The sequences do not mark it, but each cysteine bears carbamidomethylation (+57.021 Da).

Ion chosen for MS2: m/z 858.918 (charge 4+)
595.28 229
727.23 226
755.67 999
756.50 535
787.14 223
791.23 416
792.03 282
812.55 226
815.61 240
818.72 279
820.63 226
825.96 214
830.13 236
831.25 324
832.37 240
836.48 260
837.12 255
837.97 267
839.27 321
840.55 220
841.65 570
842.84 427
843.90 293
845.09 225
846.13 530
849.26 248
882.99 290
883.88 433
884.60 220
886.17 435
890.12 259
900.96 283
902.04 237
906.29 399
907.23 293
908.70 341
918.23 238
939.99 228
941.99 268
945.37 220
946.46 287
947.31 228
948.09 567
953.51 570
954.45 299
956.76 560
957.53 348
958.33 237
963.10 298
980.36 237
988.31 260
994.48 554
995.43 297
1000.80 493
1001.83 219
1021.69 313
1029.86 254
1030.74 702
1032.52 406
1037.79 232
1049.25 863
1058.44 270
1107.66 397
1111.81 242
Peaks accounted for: 791.23: y16++ | 841.65: y17++ | 906.29: y18++ | 956.76: y19++ | 1111.81: y21++ | 980.36: b9
Proposed peptide: ASYIGTSNWSGSYFTETAGTSLLVTQNGHGGLR
Reliability: 0.90
Modifications: none | Explained intensity: 11% | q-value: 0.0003 | Precursor neutral mass: 3431.643 Da | Order not shown by the fragments: A1-W9, S10-S12, Y13-F14, A18-R33

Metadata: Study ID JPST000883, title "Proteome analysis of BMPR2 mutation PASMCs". Taxonomy: Mus musculus. Sample details: material: pulmonary artery smooth muscle cells; treatment: hypoxia. Cleavage enzyme: trypsin. Tandem mass spectra were obtained on Orbitrap Fusion ETD. Fragment m/z values are accurate only to about 0.5.